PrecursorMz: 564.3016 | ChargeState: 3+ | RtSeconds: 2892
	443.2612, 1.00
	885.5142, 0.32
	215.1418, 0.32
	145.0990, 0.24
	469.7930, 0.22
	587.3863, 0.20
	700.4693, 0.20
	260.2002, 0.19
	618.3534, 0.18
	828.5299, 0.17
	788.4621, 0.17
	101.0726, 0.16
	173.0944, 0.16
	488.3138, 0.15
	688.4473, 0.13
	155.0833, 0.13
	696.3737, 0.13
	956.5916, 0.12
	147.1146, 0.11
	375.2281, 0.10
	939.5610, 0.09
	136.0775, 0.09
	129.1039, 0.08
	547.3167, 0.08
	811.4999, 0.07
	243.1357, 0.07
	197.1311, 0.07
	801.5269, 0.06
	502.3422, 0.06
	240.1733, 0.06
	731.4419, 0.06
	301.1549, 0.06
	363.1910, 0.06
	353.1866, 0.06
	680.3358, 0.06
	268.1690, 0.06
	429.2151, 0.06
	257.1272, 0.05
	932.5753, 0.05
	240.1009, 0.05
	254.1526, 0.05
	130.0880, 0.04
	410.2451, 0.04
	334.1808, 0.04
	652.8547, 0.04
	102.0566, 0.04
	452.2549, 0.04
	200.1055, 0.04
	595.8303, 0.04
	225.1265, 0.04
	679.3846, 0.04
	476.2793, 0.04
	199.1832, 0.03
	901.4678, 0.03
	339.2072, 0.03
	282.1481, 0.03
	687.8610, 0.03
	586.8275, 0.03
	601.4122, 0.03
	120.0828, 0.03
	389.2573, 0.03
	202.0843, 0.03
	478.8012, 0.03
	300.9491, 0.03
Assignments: 147.11 [y1 +K]; 389.26 [y3 +NK]; 502.34 [y4 +L]; 601.41 [y5 +V]; 688.45 [y6 +S]; 801.53 [y7 +L]; 932.58 [y8 +M]; 595.83 [y10(2+) +EE]; 652.85 [y11(2+) +N]; 696.37 [y12(2+) +S]; 129.10 [y1-18]; 130.09 [y1-17]; 586.83 [y10-18(2+)]; 687.86 [y12-17(2+)]; 282.15 [b3-18]; 102.06 [a1]
Top hit: EGLSNEEMLSVLNKK (90%)
Modified residues: none
Elemental formula: C71H123N19O26S
Theoretical neutral mass: 1689.8607 Da
Mass error: +13.1 ppm
Bond coverage: 10 of 14
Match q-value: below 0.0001
Protein match: Acetate kinase (ackA, A0AB35G0G8)
Residues: 277-291
Protein's organism: Leuconostoc gelidum
Another precursor seems to contribute: TAQQIVLDLK (2+, m/z 564.85): 173.09 [b2]; 260.20 [y2]; 301.15 [b3]; 375.23 [y3]; 429.22 [b4]; 488.31 [y4]; 587.39 [y5]; 700.47 [y6]; 828.53 [y7]; 956.59 [y8]

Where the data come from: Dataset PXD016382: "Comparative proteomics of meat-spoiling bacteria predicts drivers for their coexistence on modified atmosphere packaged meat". Recorded for this sample: material: bacterial cells; medium: meat simulation medium; time: exponential growth phase. Digestion of the proteins employed trypsin. Instrument used: Q Exactive HF-X. Fragmentation used: HCD.